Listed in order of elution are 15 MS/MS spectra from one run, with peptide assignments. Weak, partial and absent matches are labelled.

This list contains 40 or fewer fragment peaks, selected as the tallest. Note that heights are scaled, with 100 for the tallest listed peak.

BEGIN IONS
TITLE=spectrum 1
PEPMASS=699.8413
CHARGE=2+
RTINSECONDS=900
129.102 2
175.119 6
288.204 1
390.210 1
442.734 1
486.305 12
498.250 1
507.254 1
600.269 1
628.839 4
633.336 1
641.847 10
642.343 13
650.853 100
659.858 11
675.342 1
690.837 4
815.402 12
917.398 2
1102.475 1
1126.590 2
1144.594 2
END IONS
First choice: RTATSASAS(+79.97)PTLR
Assignment confidence: fairly high, 90%
Cleavages seen: 4 of 12
Identified fragments: 175.119 -> y1 | 288.204 -> y2 | 486.305 -> y4 | 675.342 -> b7 | 1144.594 -> y12-H3PO4 | 815.402 -> b9-H3PO4 | 507.254 -> b11-H3PO4++ | 1126.590 -> b12-H3PO4 | 650.853 -> prec-H3PO4++ | 690.837 -> prec-H2O++

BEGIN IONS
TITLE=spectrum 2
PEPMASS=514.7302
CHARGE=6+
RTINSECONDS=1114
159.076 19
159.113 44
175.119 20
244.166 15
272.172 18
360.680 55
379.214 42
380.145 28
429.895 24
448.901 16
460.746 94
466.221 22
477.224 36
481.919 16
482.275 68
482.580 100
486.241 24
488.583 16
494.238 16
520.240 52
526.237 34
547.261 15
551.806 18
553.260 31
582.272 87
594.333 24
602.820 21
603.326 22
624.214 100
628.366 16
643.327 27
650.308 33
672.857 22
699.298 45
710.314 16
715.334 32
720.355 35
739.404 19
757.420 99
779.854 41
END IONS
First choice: SAS(+79.97)QERSLDEGVSVEGEKEHEPHSSHR
Assignment confidence: low, 40%
Not ruled out: SASQERS(+79.97)LDEGVSVEGEKEHEPHSSHR (very low, 35%); S(+79.97)ASQERSLDEGVSVEGEKEHEPHSSHR (very low, 10%); anything else (very low, 15%)
Identified fragments (best match): 175.119 -> y1 | 486.241 -> y4 | 720.355 -> y6 | 360.680 -> y6++ | 715.334 -> y12++ | 477.224 -> y12+++ | 779.854 -> y13++ | 520.240 -> y13+++ | 553.260 -> y14+++ | 582.272 -> y15+++ | 159.076 -> b2

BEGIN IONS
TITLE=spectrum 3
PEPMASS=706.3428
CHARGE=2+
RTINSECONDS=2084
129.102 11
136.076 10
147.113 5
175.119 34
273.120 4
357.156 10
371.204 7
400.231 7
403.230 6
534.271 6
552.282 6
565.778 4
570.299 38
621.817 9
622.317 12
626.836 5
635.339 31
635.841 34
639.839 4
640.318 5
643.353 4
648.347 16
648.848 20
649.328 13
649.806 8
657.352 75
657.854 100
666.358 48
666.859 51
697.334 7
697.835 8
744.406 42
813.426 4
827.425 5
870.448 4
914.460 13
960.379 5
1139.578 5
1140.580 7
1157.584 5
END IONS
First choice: VSGRTS(+79.97)PLMLDR
Assignment confidence: fairly high, 95%
Cleavages seen: 5 of 11
Identified fragments: 175.119 -> y1 | 403.230 -> y3 | 534.271 -> y4 | 744.406 -> y6 | 400.231 -> b4 | 273.120 -> y2-NH3 | 813.426 -> y7-H3PO4 | 570.299 -> b6-H3PO4 | 657.352 -> prec-H3PO4++ | 697.334 -> prec-H2O++ | 697.835 -> prec-NH3++ | 657.854 -> prec-H3PO4++ M+1

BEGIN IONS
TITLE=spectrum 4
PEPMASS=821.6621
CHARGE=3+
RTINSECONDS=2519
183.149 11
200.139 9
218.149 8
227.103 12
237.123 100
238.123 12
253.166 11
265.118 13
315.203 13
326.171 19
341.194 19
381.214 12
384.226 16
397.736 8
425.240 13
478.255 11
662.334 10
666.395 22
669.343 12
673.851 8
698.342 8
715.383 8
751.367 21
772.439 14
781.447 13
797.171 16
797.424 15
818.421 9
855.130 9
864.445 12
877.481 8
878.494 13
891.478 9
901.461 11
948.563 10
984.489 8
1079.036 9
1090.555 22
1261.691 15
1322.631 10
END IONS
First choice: TYSEC(+57.02)EDGTYS(+79.97)PEISWHHGK
Assignment confidence: fairly high, 85%
Not ruled out: anything else (very low, 15%)
Cleavages seen: 6 of 19
Identified fragments: 341.194 -> y3 | 478.255 -> y4 | 751.367 -> y6 | 864.445 -> y7 | 1090.555 -> y9 | 265.118 -> b2 | 1322.631 -> y11-H3PO4 | 237.123 -> a2

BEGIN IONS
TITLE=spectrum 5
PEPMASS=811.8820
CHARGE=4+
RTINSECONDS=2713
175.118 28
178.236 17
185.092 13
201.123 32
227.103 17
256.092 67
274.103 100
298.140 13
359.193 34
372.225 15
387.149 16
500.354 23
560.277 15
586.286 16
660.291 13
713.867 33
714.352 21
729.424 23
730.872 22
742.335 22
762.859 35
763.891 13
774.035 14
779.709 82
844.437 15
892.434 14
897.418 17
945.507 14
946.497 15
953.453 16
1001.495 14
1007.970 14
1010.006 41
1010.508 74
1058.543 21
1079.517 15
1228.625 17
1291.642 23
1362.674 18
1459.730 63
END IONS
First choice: ASDIPSSDAKSS(+79.97)PPVEHPAGTSTTDNDVIIR
Assignment confidence: low, 50%
Not ruled out: ASDIPS(+79.97)SDAKSSPPVEHPAGTSTTDNDVIIR (very low, 15%); ASDIPSS(+79.97)DAKSSPPVEHPAGTSTTDNDVIIR (very low, 15%); ASDIPSSDAKS(+79.97)SPPVEHPAGTSTTDNDVIIR (very low, 10%)
Identified fragments (best match): 175.118 -> y1 | 500.354 -> y4 | 729.424 -> y6 | 844.437 -> y7 | 945.507 -> y8 | 1291.642 -> y12 | 1362.674 -> y13 | 1459.730 -> y14 | 1010.006 -> y19++ | 953.453 -> y27+++ | 274.103 -> b3 | 1001.495 -> y19-NH3++ | 256.092 -> b3-H2O | 185.092 -> int. PS | 387.149 -> int. PSSD | 560.277 -> int. PPVEH | 1010.508 -> y19++ M+1

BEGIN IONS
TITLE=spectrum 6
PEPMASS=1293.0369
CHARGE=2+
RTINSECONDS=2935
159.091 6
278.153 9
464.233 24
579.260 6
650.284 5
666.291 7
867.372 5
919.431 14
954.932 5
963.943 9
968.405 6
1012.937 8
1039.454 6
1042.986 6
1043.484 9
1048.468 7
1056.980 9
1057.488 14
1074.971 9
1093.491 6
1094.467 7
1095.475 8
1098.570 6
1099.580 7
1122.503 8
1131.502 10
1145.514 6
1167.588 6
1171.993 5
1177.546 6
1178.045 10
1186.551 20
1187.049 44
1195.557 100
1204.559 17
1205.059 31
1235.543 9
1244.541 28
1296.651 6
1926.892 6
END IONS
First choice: KIAELEEERS(+79.97)QGS(+79.97)TSNSDWMK
Assignment confidence: medium, 75%
Not ruled out: KIAELEEERS(+79.97)QGST(+79.97)SNSDWMK (very low, 10%); anything else (very low, 15%)
Identified fragments (best match): 278.153 -> y2 | 464.233 -> y3 | 579.260 -> y4 | 666.291 -> y5 | 867.372 -> y7 | 968.405 -> y8 | 1098.570 -> b9 | 1094.467 -> y10-H3PO4 | 1167.588 -> b10-H3PO4 | 954.932 -> b17-H3PO4++ | 159.091 -> imm(W) | 1095.475 -> y10-H3PO4 M+1 | 1099.580 -> b9 M+1

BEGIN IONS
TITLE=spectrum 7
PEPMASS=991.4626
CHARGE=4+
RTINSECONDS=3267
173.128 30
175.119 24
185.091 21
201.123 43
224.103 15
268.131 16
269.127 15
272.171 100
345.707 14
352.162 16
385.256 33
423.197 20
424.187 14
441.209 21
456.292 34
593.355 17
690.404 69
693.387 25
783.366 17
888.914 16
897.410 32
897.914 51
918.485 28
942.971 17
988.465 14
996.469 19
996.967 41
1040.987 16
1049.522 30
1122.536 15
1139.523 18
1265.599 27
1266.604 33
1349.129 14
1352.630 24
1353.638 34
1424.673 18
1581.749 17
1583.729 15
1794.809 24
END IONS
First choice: TVVGPSVAPGNTAPS(+79.97)PSSPTSPTPDGTASSEMNNPHAIPR
Assignment confidence: very low, 25%
Not ruled out: TVVGPS(+79.97)VAPGNTAPSPSSPTSPTPDGTASSEMNNPHAIPR (very low, 20%); TVVGPSVAPGNTAPSPSS(+79.97)PTSPTPDGTASSEMNNPHAIPR (very low, 20%); TVVGPSVAPGNTAPSPSSPTS(+79.97)PTPDGTASSEMNNPHAIPR (very low, 15%); anything else (very low, 20%)
Identified fragments (best match): 175.119 -> y1 | 272.171 -> y2 | 385.256 -> y3 | 456.292 -> y4 | 593.355 -> y5 | 690.404 -> y6 | 345.707 -> y6++ | 918.485 -> y8 | 1049.522 -> y9 | 1265.599 -> y11 | 1352.630 -> y12 | 1581.749 -> y15 | 897.410 -> y17++ | 996.469 -> y19++ | 201.123 -> b2 | 888.914 -> y17-NH3++ | 1794.809 -> y36-H2O++ | 693.387 -> b8-H2O | 173.128 -> a2 | 185.091 -> int. PS | 441.209 -> int. PGNTA | 897.914 -> y17++ M+1 | 996.967 -> y19++ M+1 | 1266.604 -> y11 M+1 | 1353.638 -> y12 M+1

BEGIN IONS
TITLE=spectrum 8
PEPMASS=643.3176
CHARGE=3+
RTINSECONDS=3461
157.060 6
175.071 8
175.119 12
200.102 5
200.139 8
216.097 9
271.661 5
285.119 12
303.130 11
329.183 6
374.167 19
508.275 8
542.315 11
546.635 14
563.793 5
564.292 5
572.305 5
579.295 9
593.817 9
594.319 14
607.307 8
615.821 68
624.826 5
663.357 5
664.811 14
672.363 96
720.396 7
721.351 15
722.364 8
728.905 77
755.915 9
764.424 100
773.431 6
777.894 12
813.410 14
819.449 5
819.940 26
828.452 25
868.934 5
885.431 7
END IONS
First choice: SSQALLSQLYQS(+79.97)PNRR
Assignment confidence: high, 99%
Cleavages seen: 7 of 15
Identified fragments: 175.119 -> y1 | 542.315 -> y4 | 271.661 -> y4++ | 664.811 -> y10++ | 721.351 -> y11++ | 777.894 -> y12++ | 813.410 -> y13++ | 175.071 -> b2 | 303.130 -> b3 | 374.167 -> b4 | 508.275 -> y8-H3PO4++ | 572.305 -> y9-H3PO4++ | 615.821 -> y10-H3PO4++ | 672.363 -> y11-H3PO4++ | 728.905 -> y12-H3PO4++ | 764.424 -> y13-H3PO4++ | 828.452 -> y14-H3PO4++ | 868.934 -> y14-NH3++ | 157.060 -> b2-H2O | 285.119 -> b3-H2O | 200.102 -> int. QA | 216.097 -> int. SQ | 329.183 -> int. LSQ

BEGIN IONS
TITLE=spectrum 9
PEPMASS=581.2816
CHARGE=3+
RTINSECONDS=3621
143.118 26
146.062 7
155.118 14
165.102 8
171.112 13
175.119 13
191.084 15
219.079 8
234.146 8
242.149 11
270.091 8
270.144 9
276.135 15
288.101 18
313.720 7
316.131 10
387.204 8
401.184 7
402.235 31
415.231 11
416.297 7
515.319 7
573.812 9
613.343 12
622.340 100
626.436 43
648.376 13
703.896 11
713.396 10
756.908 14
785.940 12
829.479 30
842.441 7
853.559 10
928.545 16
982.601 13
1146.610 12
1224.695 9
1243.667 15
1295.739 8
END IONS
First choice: MSS(+79.97)IPSMVGEKLPASK
Assignment confidence: high, 98%
Cleavages seen: 8 of 15
Identified fragments: 234.146 -> y2 | 402.235 -> y4 | 515.319 -> y5 | 829.479 -> y8 | 928.545 -> y9 | 1146.610 -> y11 | 573.812 -> y11++ | 1243.667 -> y12 | 622.340 -> y12++ | 219.079 -> b2 | 713.396 -> y14-H3PO4++ | 756.908 -> y15-H3PO4++ | 288.101 -> b3-H3PO4 | 401.184 -> b4-H3PO4 | 191.084 -> a2 | 316.131 -> int. PSM
Another precursor seems to contribute: AVFQANQENLPILKR (3+), giving 171.112 -> b2 | 175.119 -> y1 | 416.297 -> y3 | 626.436 -> y5 | 853.559 -> y7 | 982.601 -> y8 | 1295.739 -> y11

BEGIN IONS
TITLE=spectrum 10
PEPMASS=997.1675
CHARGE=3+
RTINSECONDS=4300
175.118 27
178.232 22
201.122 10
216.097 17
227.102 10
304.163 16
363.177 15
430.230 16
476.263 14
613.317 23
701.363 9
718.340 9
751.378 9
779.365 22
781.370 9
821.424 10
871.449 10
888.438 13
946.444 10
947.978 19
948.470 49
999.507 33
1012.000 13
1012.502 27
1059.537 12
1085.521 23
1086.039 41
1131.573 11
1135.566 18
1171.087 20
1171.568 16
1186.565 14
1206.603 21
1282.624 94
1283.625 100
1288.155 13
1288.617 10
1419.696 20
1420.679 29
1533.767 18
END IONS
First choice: LSSQYAAVFGAPGHALHPGEPALGEVEER
Assignment confidence: fairly high, 90%
Cleavages seen: 10 of 28
Identified fragments: 175.118 -> y1 | 304.163 -> y2 | 718.340 -> y6 | 999.507 -> y9 | 1282.624 -> y12 | 1419.696 -> y13 | 947.978 -> y18++ | 1012.000 -> y20++ | 1085.521 -> y21++ | 201.122 -> b2 | 363.177 -> int. APGH | 476.263 -> int. PGHAL | 613.317 -> int. PGHALH | 1012.502 -> y20++ M+1 | 1283.625 -> y12 M+1

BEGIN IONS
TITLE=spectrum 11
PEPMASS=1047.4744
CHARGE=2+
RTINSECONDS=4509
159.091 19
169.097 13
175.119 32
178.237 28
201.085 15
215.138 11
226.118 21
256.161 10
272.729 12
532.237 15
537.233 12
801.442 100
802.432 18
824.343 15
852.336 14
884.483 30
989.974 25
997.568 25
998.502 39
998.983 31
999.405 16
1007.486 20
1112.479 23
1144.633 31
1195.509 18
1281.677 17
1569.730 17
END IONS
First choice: DGWNQNHFIT(+79.97)PVSTLER
Assignment confidence: fairly high, 90%
Cleavages seen: 5 of 16
Identified fragments: 175.119 -> y1 | 801.442 -> y7 | 852.336 -> b7 | 999.405 -> b8 | 1112.479 -> b9 | 884.483 -> y8-H3PO4 | 997.568 -> y9-H3PO4 | 1144.633 -> y10-H3PO4 | 1281.677 -> y11-H3PO4 | 824.343 -> a7 | 215.138 -> int. TL | 159.091 -> imm(W)

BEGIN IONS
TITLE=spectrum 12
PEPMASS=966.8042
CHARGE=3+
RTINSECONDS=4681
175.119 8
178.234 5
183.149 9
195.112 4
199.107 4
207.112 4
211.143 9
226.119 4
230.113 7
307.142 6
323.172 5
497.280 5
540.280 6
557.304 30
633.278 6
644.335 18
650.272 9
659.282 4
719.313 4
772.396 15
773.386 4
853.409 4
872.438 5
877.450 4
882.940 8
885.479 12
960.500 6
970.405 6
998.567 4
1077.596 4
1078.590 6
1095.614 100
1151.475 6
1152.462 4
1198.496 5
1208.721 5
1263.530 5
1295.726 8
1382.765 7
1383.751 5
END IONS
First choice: NSQPHS(+79.97)PTSSLTAGASSLPLLQSPPSTR
Assignment confidence: low, 60%
Not ruled out: NS(+79.97)QPHSPTSSLTAGASSLPLLQSPPSTR (very low, 15%); NSQPHSPTS(+79.97)SLTAGASSLPLLQSPPSTR (very low, 5%); anything else (very low, 20%)
Identified fragments (best match): 175.119 -> y1 | 557.304 -> y5 | 644.335 -> y6 | 772.396 -> y7 | 885.479 -> y8 | 998.567 -> y9 | 1095.614 -> y10 | 1295.726 -> y12 | 1382.765 -> y13 | 659.282 -> b12++ | 540.280 -> y5-NH3 | 1077.596 -> y10-H2O | 1078.590 -> y10-NH3 | 633.278 -> b6-H3PO4 | 1198.496 -> b11-H2O | 650.272 -> b12-H2O++ | 853.409 -> b18-H3PO4++ | 183.149 -> int. LP-CO | 195.112 -> int. PP | 199.107 -> int. PT | 211.143 -> int. LP | 226.119 -> int. QP | 230.113 -> int. TAG

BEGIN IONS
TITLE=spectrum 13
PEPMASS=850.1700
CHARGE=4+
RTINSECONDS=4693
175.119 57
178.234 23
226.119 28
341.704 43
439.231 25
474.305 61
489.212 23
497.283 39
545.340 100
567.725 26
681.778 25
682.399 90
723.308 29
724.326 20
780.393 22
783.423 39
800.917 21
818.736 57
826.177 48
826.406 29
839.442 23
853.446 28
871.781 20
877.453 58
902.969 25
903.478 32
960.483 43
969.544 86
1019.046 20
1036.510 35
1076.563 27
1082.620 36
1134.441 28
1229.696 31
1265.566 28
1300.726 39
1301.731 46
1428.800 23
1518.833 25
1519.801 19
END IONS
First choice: KRSDS(+79.97)STYELDTIQQHQAFLSSLHASVLR
Assignment confidence: very low, 25%
Not ruled out: KRSDSS(+79.97)TYELDTIQQHQAFLSSLHASVLR (very low, 20%); KRS(+79.97)DSSTYELDTIQQHQAFLSSLHASVLR (very low, 20%); KRSDSST(+79.97)YELDTIQQHQAFLSSLHASVLR (very low, 10%); anything else (very low, 25%)
Identified fragments (best match): 175.119 -> y1 | 474.305 -> y4 | 545.340 -> y5 | 682.399 -> y6 | 341.704 -> y6++ | 969.544 -> y9 | 1082.620 -> y10 | 1229.696 -> y11 | 1300.726 -> y12 | 1428.800 -> y13 | 783.423 -> y14++ | 1134.441 -> b9 | 567.725 -> b9++ | 681.778 -> b11++ | 902.969 -> y16-NH3++ | 723.308 -> b12-H2O++ | 903.478 -> y16-NH3++ M+1 | 1301.731 -> y12 M+1

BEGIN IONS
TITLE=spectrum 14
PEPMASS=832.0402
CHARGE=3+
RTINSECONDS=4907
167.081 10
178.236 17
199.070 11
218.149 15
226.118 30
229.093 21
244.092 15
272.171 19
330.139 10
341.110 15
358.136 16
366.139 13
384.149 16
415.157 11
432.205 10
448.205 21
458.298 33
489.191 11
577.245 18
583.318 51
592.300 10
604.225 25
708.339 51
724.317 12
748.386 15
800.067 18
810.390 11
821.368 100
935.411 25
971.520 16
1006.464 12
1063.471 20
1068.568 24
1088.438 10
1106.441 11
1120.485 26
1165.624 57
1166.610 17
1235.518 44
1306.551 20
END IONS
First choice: GC(+57.02)SFES(+79.97)PSTAPQPPGPLMDPLTK
Assignment confidence: low, 40%
Not ruled out: GC(+57.02)S(+79.97)FESPSTAPQPPGPLMDPLTK (very low, 5%); GC(+57.02)SFESPS(+79.97)TAPQPPGPLMDPLTK (very low, 5%); GC(+57.02)SFESPST(+79.97)APQPPGPLMDPLTK (very low, 5%); anything else (low, 45%)
Identified fragments (best match): 458.298 -> y4 | 971.520 -> y9 | 1068.568 -> y10 | 1165.624 -> y11 | 583.318 -> y11++

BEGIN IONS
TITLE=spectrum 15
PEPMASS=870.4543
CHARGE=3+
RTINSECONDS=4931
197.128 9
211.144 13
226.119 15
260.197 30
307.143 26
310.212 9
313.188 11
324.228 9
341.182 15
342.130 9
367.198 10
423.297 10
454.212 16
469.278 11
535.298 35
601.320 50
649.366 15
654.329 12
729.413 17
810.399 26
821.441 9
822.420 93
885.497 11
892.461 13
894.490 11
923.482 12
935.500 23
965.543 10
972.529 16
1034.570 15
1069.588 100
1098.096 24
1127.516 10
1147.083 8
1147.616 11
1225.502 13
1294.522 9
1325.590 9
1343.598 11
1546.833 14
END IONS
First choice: STKPSLS(+79.97)PGKPQSSLVIPASLFC(+57.02)K
Assignment confidence: low, 60%
Not ruled out: STKPS(+79.97)LSPGKPQSSLVIPASLFC(+57.02)K (very low, 25%); anything else (very low, 15%)
Identified fragments (best match): 307.143 -> y2 | 454.212 -> y3 | 654.329 -> y5 | 822.420 -> y7 | 935.500 -> y8 | 1034.570 -> y9 | 1546.833 -> y14 | 1147.083 -> y21++ | 1098.096 -> y21-H3PO4++ | 965.543 -> b10-H3PO4 | 211.144 -> int. IP | 226.119 -> int. PQ | 310.212 -> int. VIP | 313.188 -> int. KPS | 423.297 -> int. LVIP

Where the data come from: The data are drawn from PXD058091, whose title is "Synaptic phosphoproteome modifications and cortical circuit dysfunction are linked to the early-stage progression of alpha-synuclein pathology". The sample derives from Mus musculus. The sample: strain: C57; material: sensorimotor cortex homogenate; treatment: alpha-synuclein preformed fibrils; time: 3 months post-injection; extract: phosphopeptide enrichment (PolyMAC). Enzymatic digestion was performed using trypsin. The spectra come from Orbitrap Fusion Lumos, and fragmentation was by HCD.